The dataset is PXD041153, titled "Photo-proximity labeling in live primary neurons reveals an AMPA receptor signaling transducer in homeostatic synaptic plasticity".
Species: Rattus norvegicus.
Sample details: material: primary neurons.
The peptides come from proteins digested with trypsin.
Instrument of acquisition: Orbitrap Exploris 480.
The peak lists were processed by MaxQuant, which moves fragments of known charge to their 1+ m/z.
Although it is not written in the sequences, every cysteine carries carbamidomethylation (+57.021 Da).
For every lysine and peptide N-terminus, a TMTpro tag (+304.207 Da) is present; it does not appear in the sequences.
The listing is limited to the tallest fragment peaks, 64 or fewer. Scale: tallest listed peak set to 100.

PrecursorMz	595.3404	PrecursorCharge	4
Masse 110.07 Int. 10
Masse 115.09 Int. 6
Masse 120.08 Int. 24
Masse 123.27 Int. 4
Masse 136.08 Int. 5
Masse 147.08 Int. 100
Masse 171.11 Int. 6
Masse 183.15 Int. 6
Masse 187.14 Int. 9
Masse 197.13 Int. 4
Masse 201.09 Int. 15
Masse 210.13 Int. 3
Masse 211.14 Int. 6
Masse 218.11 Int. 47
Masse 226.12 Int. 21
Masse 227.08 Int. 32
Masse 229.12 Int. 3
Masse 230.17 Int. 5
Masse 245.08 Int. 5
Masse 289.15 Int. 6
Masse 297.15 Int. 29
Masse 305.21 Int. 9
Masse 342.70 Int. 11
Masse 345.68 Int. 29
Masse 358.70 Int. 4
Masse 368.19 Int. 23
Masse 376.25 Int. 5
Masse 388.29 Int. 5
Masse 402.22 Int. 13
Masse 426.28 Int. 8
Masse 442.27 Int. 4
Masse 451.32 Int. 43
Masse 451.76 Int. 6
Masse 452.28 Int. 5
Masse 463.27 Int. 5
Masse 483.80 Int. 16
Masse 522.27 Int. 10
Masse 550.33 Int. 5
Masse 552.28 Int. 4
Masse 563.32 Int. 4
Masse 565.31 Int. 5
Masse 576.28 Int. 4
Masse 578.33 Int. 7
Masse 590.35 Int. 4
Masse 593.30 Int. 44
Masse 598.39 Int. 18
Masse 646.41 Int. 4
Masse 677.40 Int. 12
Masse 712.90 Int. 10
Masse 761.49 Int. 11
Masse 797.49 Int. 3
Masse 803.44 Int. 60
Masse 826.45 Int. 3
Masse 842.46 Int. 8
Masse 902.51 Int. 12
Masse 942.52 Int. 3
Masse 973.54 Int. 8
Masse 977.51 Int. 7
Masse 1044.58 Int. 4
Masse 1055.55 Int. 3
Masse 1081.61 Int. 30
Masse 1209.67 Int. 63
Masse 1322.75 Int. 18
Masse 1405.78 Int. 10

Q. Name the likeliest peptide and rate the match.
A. NKDDQITLDEFK
Conf.: almost certain

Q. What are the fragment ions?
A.
  1209.67 b5
  451.32 y1
  1081.61 b4
  120.08 immonium F
  598.39 y2
  1322.75 b6
  483.80 b3 2+
  1405.78 b7-H2O
  305.21 whole tag
  842.46 y4
  426.28 b2 2+
  826.45 b9 2+

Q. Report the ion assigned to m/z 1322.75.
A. At m/z 1322.75 the ion is b6, which denotes the first 6 residues (NKDDQI), charge 1+.

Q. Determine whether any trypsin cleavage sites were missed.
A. After K2; 1 in total.

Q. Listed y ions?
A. y1, y2 and y4.

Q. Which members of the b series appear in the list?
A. b2, b3, b4, b5, b6 and b9.